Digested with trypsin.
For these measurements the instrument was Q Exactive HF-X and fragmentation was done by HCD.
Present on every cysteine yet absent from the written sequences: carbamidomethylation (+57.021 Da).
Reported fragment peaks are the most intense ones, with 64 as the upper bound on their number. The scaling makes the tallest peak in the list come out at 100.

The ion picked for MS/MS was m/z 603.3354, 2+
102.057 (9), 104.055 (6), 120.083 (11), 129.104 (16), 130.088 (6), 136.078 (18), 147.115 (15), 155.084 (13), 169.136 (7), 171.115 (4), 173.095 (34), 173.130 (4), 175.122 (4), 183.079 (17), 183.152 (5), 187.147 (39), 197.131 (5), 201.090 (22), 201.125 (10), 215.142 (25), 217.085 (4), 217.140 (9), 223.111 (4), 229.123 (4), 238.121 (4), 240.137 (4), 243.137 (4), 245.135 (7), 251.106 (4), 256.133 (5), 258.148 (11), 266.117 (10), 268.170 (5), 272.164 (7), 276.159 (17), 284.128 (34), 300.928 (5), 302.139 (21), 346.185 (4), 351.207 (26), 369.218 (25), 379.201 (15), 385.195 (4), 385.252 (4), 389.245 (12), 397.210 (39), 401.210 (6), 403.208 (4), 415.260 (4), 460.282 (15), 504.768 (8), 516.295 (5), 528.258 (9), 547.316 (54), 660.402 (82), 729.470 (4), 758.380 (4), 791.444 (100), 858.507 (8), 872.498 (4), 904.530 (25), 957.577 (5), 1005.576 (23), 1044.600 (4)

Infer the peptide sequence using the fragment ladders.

The 2+ precursor ion, m/z 603.3354, has neutral mass 1204.656 Da.

y ions: C-terminus first, starting mass water plus a proton (19.018):
y1 147.115: +128.097 = K
y2 276.159: +129.044 = E
y3 389.245: +113.086 = L/I
y4 460.282: +71.037 = A
y5 547.316: +87.034 = S
y6 660.402: +113.086 = L/I
y7 791.444: +131.042 = M
y8 904.530: +113.086 = L/I
y9 1005.576: +101.046 = T
How far from the last y ion to MH+? 200.09 = tentatively A + E, order unknown

The b ions, taken from the N-terminus, build up from a proton (1.007):
b2 201.090: +200.083 = tentatively A + E, order unknown
b3 302.139: +101.049 = T

Putting the steps together: [200.083]TLMLSALEK. This is not a full sequence. Each L may be isoleucine.

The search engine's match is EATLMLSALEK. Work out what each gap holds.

EA accounts for the 200.083 gap (calc. 200.080).
Whole peptide: calculated 1204.637 Da, measured 1204.656.

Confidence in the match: firm
Annotated peaks: [(102.057, "a1"), (104.055, "imm. M"), (129.104, "y1-H2O"), (130.088, "y1-NH3"), (147.115, "y1"), (173.095, "a2"), (173.130, "int. LS-CO"), (183.079, "b2-H2O"), (187.147, "int. TL-CO"), (197.131, "int. TL-H2O"), (201.090, "b2"), (201.125, "int. LS"), (215.142, "int. TL"), (217.140, "int. LM-CO"), (243.137, "int. LE"), (245.135, "int. LM"), (258.148, "y2-H2O"), (272.164, "int. LSA"), (276.159, "y2"), (284.128, "b3-H2O"), (302.139, "b3"), (346.185, "int. TLM"), (385.252, "int. LSAL"), (389.245, "y3"), (397.210, "b4-H2O"), (401.210, "int. SALE"), (403.208, "int. MLSA"), (460.282, "y4"), (528.258, "b5-H2O"), (547.316, "y5"), (660.402, "y6"), (791.444, "y7"), (904.530, "y8"), (1005.576, "y9")]